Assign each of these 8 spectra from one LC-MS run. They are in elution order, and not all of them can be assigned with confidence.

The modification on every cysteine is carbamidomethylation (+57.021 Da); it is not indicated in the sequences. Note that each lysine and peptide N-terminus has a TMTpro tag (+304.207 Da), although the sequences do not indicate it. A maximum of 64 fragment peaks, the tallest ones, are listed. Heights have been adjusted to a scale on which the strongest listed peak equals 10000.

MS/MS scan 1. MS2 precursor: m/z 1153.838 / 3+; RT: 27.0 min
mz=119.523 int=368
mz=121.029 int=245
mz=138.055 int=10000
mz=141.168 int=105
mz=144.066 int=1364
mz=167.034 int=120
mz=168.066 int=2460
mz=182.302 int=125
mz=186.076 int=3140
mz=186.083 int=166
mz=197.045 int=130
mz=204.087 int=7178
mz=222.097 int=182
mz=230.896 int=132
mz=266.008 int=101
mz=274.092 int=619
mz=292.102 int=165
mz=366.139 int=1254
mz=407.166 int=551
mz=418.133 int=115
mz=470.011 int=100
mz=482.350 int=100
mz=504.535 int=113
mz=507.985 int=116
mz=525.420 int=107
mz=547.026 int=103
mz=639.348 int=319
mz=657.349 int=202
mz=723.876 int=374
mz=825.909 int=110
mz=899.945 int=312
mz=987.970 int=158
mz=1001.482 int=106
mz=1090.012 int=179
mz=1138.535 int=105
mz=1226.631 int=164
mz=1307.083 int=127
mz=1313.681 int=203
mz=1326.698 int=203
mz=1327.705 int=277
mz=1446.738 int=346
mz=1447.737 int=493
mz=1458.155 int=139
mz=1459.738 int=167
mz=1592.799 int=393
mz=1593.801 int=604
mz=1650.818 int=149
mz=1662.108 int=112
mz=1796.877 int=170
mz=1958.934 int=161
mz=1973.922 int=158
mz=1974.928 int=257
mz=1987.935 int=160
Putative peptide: not identified

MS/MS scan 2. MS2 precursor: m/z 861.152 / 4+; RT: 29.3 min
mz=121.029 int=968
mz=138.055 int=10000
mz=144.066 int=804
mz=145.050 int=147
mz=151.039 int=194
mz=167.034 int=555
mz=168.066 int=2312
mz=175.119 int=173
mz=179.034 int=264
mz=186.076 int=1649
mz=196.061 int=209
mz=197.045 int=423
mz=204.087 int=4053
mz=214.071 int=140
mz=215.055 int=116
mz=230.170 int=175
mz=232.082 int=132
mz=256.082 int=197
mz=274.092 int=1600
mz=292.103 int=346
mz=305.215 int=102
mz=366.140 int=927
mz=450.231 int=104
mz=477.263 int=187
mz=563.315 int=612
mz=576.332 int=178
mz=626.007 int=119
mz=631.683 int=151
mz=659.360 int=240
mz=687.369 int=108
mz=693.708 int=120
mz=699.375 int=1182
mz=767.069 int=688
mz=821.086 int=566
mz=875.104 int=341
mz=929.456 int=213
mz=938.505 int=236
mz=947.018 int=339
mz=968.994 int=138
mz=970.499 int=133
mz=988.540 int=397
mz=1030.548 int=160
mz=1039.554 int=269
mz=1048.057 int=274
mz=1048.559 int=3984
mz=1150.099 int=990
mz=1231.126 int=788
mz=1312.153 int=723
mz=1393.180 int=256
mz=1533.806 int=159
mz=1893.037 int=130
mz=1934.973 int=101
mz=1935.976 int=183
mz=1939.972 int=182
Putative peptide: YKN[+1548.5448]NSDISSTR, probability 0.90
PTMs: an N-glycan of composition HexNAc3Hex4NeuAc1 on N3; Intensity explained: 83%; Protein's organism: Homo sapiens
Annotated peaks: 138.06 oxonium HexNAc fragment | 144.07 oxonium HexNAc fragment | 168.07 oxonium HexNAc-2H2O | 175.12 y1 | 186.08 oxonium HexNAc-H2O | 204.09 oxonium HexNAc | 274.09 oxonium NeuAc-H2O | 292.10 oxonium NeuAc | 305.22 tag ion | 366.14 oxonium HexHexNAc | 450.23 y4 | 563.32 y5 | 631.68 Y0(3+) | 699.38 Y1(3+) | 767.07 Y2(3+) | 821.09 Y3(3+) | 875.10 Y4(3+) | 947.02 Y0(2+) | 1048.56 Y1(2+) | 1150.10 Y2(2+) | 1231.13 Y3(2+) | 1312.15 Y4(2+) | 1393.18 Y5(2+) | 1893.04 Y0

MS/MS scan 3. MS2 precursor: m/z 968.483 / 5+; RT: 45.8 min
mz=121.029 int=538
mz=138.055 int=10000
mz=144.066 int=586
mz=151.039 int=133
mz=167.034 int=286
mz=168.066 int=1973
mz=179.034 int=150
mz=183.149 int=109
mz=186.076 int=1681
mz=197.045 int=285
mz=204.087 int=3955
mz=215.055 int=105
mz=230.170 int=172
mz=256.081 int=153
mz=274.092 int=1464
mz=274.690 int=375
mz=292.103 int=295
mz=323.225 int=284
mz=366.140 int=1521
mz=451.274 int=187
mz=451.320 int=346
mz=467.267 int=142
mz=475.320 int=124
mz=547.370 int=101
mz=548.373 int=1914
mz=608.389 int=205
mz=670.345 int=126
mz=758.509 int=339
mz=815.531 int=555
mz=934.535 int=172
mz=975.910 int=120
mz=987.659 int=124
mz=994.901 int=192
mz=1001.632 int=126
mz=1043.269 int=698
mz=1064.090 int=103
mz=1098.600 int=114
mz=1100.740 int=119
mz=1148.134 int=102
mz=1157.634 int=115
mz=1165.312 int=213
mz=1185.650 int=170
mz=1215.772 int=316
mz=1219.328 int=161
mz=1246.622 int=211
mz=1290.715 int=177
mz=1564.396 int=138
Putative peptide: none found

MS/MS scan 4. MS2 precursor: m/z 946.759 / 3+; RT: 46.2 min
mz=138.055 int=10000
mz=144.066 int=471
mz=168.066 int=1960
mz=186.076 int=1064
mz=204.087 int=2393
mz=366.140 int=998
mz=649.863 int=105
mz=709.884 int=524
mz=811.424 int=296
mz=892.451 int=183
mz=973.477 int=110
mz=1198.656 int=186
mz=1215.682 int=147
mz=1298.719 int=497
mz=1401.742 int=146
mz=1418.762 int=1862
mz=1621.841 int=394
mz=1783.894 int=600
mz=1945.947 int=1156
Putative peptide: unknown

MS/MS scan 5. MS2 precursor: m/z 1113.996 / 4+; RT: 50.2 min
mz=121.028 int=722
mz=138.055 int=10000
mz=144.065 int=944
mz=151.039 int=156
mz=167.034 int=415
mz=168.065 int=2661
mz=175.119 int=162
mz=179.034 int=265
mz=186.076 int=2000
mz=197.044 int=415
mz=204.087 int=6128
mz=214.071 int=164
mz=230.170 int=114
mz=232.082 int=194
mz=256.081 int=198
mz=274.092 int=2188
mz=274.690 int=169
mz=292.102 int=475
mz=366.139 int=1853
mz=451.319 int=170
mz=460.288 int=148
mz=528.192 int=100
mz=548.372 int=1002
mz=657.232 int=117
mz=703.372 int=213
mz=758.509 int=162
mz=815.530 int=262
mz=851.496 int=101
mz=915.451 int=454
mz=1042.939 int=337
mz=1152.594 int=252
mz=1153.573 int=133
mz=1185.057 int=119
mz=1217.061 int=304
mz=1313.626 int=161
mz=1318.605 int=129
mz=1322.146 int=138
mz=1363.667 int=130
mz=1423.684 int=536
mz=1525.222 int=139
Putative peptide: GLTFQQNASSMCVPDQDTAIR, glycosylated (about 1810 Da of glycan, composition uncertain), probability 0.90
Annotated peaks: 138.06 oxonium HexNAc fragment | 144.07 oxonium HexNAc fragment | 168.07 oxonium HexNAc-2H2O | 175.12 y1 | 186.08 oxonium HexNAc-H2O | 204.09 oxonium HexNAc | 366.14 oxonium HexHexNAc | 460.29 y4 | 528.19 oxonium Hex2HexNAc | 548.37 a3 | 703.37 y6 | 851.50 b5 | 915.45 y8 | 1322.15 Y0(2+) | 1423.68 Y1(2+) | 1525.22 Y2(2+)

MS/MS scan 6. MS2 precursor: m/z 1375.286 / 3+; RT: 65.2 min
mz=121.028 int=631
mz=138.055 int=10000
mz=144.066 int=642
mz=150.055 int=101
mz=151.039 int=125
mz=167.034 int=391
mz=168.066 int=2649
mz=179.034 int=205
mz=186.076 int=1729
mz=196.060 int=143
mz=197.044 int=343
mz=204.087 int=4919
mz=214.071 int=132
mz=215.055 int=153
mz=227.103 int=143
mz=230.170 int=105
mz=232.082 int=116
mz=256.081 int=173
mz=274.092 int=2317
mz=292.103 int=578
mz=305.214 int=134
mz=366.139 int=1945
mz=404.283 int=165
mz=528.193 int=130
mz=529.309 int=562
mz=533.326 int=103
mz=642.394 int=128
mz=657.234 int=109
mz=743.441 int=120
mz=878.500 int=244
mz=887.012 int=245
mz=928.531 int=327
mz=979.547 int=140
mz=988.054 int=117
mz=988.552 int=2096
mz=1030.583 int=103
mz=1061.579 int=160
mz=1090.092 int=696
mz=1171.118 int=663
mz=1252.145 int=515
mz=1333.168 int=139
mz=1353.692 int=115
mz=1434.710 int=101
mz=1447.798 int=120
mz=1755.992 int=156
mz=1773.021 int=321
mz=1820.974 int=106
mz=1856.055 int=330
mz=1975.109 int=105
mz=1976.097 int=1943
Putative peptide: VEAAQN[+2350.8304]LTLPGSLR, probability 0.90
PTMs: an N-glycan of composition HexNAc4Hex5Fuc1NeuAc2 on N6; Intensity explained: 88%; Protein's organism: Homo sapiens
Annotated peaks: 138.06 oxonium HexNAc fragment | 144.07 oxonium HexNAc fragment | 168.07 oxonium HexNAc-2H2O | 186.08 oxonium HexNAc-H2O | 204.09 oxonium HexNAc | 274.09 oxonium NeuAc-H2O | 292.10 oxonium NeuAc | 305.21 tag ion | 366.14 oxonium HexHexNAc | 404.28 b1 | 528.19 oxonium Hex2HexNAc | 529.31 y5 | 533.33 b2 | 642.39 y6 | 657.23 oxonium HexHexNAcNeuAc | 743.44 y7 | 887.01 Y0(2+) | 988.55 Y1(2+) | 1030.58 b7 | 1061.58 Y1+Fuc(2+) | 1090.09 Y2(2+) | 1171.12 Y3(2+) | 1252.15 Y4(2+) | 1333.17 Y5(2+) | 1773.02 Y0 | 1976.10 Y1

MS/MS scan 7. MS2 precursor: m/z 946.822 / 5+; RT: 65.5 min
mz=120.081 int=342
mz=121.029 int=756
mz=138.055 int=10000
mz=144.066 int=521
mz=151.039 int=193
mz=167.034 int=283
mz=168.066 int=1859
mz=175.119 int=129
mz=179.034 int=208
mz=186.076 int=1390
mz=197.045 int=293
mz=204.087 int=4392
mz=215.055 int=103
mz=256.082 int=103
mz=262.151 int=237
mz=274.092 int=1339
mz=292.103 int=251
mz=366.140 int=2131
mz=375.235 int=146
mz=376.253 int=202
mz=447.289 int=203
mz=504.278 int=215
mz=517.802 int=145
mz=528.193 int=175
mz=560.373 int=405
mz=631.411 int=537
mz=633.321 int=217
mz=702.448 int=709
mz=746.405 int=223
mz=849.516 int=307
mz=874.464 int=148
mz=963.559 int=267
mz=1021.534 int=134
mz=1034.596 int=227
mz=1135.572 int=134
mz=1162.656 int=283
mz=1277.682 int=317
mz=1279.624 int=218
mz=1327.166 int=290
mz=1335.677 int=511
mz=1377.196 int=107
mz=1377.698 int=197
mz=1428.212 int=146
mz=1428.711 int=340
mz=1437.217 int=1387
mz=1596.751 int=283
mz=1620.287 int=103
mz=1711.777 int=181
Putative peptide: unknown

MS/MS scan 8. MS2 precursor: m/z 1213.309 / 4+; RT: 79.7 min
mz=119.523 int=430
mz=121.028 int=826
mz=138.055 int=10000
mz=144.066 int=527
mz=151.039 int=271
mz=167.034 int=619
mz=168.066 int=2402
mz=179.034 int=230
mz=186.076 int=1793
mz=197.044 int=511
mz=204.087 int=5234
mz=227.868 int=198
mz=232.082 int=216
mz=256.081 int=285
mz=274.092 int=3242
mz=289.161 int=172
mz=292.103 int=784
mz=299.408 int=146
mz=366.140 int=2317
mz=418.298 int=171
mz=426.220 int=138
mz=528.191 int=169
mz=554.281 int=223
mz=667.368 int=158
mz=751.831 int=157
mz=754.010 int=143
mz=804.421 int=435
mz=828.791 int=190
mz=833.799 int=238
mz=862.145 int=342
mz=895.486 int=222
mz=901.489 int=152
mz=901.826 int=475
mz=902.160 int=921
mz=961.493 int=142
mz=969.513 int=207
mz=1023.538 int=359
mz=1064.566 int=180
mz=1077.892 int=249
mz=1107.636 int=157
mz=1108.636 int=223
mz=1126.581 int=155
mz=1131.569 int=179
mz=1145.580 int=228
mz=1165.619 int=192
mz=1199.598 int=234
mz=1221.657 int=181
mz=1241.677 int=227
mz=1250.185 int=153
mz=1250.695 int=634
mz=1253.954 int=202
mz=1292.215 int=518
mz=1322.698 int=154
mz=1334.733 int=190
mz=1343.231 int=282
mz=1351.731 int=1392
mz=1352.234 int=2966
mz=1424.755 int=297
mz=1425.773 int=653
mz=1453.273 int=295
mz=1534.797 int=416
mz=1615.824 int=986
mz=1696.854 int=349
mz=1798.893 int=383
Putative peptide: LGSFEGLVN[+2350.8304]LTFIHLQHNR, probability 0.90
PTMs: an N-glycan of composition HexNAc4Hex5Fuc1NeuAc2 on N9; Intensity explained: 76%; Protein's organism: Homo sapiens
Annotated peaks: 138.06 oxonium HexNAc fragment | 144.07 oxonium HexNAc fragment | 168.07 oxonium HexNAc-2H2O | 186.08 oxonium HexNAc-H2O | 204.09 oxonium HexNAc | 274.09 oxonium NeuAc-H2O | 289.16 y2 | 292.10 oxonium NeuAc | 366.14 oxonium HexHexNAc | 418.30 b1 | 426.22 y3 | 528.19 oxonium Hex2HexNAc | 554.28 y4 | 667.37 y5 | 804.42 y6 | 833.80 Y0(3+) | 895.49 b6 | 901.49 Y1(3+) | 901.83 Y1(3+) M+1 | 902.16 Y1(3+) M+2 | 969.51 y16(2+) | 1064.57 y8 | 1107.64 b8 | 1165.62 y9 | 1250.19 Y0(2+) | 1351.73 Y1(2+) | 1352.23 Y1(2+) M+1 | 1424.76 Y1+Fuc(2+) | 1453.27 Y2(2+)

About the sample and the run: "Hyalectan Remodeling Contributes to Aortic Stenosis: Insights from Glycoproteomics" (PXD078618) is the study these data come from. Sampled organism(s): Homo sapiens. The sample: material: aortic valve leaflet; extract: guanidine HCl extract, glycopeptide enriched (HILIC-Z); multiplexed groups: control valve, noncalcified and calcified regions of diseased valve, pooled reference. Protease used: trypsin. Instrument = Orbitrap Ascend; fragmentation = HCD.